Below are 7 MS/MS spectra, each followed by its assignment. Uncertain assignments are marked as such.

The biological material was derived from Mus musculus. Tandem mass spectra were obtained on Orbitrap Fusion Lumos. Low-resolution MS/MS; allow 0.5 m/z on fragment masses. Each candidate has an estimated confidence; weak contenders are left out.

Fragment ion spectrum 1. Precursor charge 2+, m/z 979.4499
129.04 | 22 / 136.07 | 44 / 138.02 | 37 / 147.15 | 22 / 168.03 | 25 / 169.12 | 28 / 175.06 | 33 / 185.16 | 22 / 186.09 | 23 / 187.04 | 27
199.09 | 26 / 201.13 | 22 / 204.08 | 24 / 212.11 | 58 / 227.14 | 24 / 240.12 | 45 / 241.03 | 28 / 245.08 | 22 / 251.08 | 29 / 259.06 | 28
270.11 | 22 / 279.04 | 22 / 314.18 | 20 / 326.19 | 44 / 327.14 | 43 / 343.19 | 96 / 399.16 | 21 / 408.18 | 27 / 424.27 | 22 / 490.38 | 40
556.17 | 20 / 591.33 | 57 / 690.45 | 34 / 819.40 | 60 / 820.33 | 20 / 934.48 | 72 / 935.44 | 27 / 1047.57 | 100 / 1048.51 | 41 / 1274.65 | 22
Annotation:
175.06,y1
343.19,y3
490.38,y4
591.33,y5
690.45,y6
819.40,y7
934.48,y8
1047.57,y9
1274.65,y11
326.19,y3-17
240.12,b3-18
820.33,y7+i
935.44,y8+i
1048.51,y9+i
Peptide matches:
1. GSISDGS(ph)NILDEVTFPAR | tentative, 40%
2. GSIS(ph)DGSNILDEVTFPAR | tentative, 40%
3. GS(ph)ISDGSNILDEVTFPAR | doubtful, 15%
Localization is not certain.
Organism: Mus musculus; Neutral mass: 1956.885 Da

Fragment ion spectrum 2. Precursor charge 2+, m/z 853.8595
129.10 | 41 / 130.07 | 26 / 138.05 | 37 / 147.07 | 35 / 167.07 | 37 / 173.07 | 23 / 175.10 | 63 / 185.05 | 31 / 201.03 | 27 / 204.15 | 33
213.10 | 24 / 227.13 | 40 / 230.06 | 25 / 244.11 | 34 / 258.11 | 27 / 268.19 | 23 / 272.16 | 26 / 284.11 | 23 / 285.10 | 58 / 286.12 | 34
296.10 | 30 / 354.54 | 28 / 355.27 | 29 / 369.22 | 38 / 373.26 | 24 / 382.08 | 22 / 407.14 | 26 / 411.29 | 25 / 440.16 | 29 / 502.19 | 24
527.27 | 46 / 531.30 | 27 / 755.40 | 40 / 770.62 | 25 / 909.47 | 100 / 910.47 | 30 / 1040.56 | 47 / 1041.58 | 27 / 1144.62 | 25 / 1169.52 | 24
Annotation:
175.10,y1
272.16,y2
527.27,y5
755.40,y7
909.47,y9
1040.56,y10
1169.52,y11
440.16,b5-98 or y4
910.47,y9+i
1041.58,y10+i
Peptide matches:
1. GSES(ph)PEMGPEVSPAPR | fairly confident, 90%
2. GS(ph)ESPEMGPEVSPAPR | doubtful, 10%
Localization is not certain.
Calculated mass: 1705.7019 Da; Precursor mass error: +1.5 ppm; Share of listed intensity explained: 32%; Organism: Mus musculus; Neutral mass: 1705.704 Da

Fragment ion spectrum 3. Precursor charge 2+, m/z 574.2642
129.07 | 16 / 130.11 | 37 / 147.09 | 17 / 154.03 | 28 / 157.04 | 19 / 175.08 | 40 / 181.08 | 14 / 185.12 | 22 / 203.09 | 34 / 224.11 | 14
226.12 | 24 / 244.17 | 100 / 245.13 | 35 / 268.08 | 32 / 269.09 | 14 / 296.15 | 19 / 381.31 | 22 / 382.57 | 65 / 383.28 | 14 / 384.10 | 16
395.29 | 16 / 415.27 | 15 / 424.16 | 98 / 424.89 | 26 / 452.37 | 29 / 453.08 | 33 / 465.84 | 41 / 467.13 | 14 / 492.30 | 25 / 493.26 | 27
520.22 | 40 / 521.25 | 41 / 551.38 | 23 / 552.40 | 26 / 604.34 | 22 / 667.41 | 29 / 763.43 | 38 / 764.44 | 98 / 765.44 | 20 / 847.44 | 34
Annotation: -
Peptide matches: unassigned
Neutral mass: 1146.514 Da

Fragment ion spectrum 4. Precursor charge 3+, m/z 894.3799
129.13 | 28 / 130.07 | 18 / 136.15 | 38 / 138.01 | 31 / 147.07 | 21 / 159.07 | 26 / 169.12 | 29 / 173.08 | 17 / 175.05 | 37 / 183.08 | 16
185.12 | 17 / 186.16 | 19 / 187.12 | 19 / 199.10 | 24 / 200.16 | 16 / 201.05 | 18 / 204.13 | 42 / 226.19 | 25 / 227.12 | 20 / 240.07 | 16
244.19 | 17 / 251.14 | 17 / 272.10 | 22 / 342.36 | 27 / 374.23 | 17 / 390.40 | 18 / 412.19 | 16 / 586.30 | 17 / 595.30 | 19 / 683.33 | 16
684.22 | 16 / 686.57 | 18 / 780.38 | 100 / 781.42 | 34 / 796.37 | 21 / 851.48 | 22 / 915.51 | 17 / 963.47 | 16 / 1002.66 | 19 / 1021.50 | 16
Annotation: -
Peptide matches: not identified
Neutral mass: 2680.118 Da

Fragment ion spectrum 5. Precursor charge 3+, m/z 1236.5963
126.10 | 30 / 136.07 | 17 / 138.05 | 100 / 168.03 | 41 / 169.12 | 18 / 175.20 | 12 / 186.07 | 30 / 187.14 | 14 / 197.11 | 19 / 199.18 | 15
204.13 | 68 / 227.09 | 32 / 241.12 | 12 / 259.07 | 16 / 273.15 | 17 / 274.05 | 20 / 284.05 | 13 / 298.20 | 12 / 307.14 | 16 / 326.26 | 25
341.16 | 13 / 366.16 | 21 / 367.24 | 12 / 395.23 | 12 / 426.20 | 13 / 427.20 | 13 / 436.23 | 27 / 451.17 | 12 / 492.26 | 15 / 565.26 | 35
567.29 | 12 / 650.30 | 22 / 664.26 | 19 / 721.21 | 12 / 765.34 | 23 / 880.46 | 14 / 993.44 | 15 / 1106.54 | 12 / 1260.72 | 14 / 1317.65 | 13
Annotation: -
Peptide matches: none found
Neutral mass: 3706.767 Da

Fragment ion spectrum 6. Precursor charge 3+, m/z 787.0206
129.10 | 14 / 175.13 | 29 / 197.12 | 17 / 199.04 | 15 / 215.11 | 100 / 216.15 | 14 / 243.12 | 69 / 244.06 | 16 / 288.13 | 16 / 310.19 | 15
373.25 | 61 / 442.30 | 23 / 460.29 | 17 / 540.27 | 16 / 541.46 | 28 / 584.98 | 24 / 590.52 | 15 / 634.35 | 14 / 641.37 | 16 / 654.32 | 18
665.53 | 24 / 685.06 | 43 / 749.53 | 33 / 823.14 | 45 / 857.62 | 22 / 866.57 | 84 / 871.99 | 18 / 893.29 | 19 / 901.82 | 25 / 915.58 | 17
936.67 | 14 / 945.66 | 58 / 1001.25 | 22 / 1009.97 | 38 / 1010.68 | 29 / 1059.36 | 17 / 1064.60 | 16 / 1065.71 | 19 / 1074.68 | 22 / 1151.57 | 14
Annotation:
175.13,y1
373.25,y3
540.27,y4
590.52,y10(2+)
871.99,y15(2+)
915.58,y16(2+)
1059.36,y19(2+)
243.12,b2
893.29,b8
442.30,y4-98
654.32,y6-98
1064.60,y9-18
541.46,y10-98(2+)
584.98,y11-98(2+)
641.37,y12-98(2+)
685.06,y13-98(2+)
823.14,y15-98(2+)
866.57,y16-98(2+)
1009.97,y19-98(2+)
1074.68,y20-98(2+)
215.11,a2
749.53,y20(3+) or y14-98(2+)
Peptide matches:
1. LEESASFESLSPSSRPDS(ph)PTR | fairly confident, 95%
Calculated mass: 2358.0377 Da; Precursor mass error: +1.0 ppm; Share of listed intensity explained: 67%; Organism: Mus musculus; Neutral mass: 2358.040 Da

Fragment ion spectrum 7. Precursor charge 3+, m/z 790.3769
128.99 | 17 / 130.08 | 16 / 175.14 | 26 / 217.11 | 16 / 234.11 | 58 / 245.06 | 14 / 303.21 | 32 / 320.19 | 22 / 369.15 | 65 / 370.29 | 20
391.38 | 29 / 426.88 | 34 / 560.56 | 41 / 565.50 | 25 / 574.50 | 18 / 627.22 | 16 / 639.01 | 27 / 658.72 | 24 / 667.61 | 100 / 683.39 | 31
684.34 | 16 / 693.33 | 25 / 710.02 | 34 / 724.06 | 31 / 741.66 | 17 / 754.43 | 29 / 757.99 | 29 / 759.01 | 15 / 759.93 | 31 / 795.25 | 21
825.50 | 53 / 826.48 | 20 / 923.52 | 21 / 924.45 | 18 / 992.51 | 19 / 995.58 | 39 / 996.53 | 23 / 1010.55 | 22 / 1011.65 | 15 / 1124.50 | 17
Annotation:
175.14,y1
369.15,y3
320.19,b2
1010.55,b9
574.50,b10(2+)
639.01,b11(2+)
683.39,y7-98
754.43,y8-98
825.50,y9-98
995.58,y11-98
1124.50,y12-98
303.21,b2-17
391.38,b6(2+) or y7(2+)
426.88,b7(2+) or y8(2+)
724.06,b13(2+) or y14(2+)
795.25,b15(2+) or y16(2+)
923.52,b8 or y9
757.99,p-98(3+)
370.29,y3+i
684.34,y7-98+i
826.48,y9-98+i
996.53,y11-98+i
1011.65,b9+i
Peptide matches:
1. YRPLHNAASHEGLAATSGS(ph)PPR | leaning, 80%
2. YRPLHNAASHEGLAATS(ph)GSPPR | doubtful, 15%
3. YRPLHNAASHEGLAAT(ph)SGSPPR | doubtful, 5%
Localization is not certain.
Organism: Mus musculus; Neutral mass: 2368.109 Da